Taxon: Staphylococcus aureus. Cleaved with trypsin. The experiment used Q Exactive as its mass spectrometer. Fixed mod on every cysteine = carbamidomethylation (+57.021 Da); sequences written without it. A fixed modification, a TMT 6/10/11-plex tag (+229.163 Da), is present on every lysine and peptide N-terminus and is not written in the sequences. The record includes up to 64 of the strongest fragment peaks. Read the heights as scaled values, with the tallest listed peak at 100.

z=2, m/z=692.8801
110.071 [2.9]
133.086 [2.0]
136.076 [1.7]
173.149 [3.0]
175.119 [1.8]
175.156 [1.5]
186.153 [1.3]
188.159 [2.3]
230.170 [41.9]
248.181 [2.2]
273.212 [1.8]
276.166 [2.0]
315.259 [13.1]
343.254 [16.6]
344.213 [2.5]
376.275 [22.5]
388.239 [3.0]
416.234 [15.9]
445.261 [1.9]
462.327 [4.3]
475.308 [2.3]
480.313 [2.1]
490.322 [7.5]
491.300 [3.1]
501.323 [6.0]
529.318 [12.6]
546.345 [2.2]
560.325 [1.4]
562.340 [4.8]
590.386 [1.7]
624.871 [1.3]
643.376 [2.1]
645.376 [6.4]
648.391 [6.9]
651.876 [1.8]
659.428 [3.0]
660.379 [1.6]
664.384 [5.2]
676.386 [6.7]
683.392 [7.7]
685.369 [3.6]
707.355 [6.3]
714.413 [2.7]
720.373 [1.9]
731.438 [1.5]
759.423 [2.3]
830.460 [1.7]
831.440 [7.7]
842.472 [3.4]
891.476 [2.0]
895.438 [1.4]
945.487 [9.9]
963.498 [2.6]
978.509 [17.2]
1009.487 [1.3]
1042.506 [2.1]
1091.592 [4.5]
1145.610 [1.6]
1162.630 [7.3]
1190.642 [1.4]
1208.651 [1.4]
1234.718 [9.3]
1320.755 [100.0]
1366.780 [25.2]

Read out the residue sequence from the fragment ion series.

The precursor, m/z 692.8801 with charge state 2+, has neutral mass 1383.746 Da.

y ladder, starting at 19.018 for water plus a proton, read from the C-terminus:
y1 376.275: +357.257 = K(+229.16)
y2 491.300: +115.025 = D
y3 562.340: +71.040 = A
y 895.438: +333.098 = a gap, perhaps M(+15.99) + W
y 1042.506: +147.068 = F
MH+ minus the last y ion: 342.25 = L/I with the terminal +229.16

b ladder, starting at 1.007 for a proton, read from the N-terminus:
b1 343.254: +342.247 = L/I with the terminal +229.16
b2 490.322: +147.068 = F
b 676.386: +186.064 = a gap, perhaps W, or A + D, or E + G
b 1009.487: +333.101 = a gap, perhaps M(+15.99) + W
Difference between MH+ less water and the last b ion: 357.26 = K(+229.16)

The complement of y 562.340 lies 147.03 from b 676.386: M(+15.99)

These steps get as far as LF[186.064 Da]M(+15.99)ADK, leaving the gaps open. Read L as L or I.

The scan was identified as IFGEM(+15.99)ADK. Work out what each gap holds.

GE weighs 186.064, for the gap of 186.064.
Peptide mass: 1383.747 Da (calculated).

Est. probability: 0.99
Peak annotations:
ion	m/z
y1 +K	376.275
y2 +D	491.300
y3 +A	562.340
y6 +GEM(+15.99)	895.438
y7 +F	1042.506
b1 +I	343.254
b2 +F	490.322
b4 +GE	676.386
b7 +M(+15.99)AD	1009.487
y4-CH4SO	645.376
y6-CH4SO	831.440
y7-CH4SO	978.509
b5-CH4SO	759.423
b6-CH4SO	830.460
b7-CH4SO	945.487
a1	315.259
a2	462.327
a4	648.391
intact tag	230.170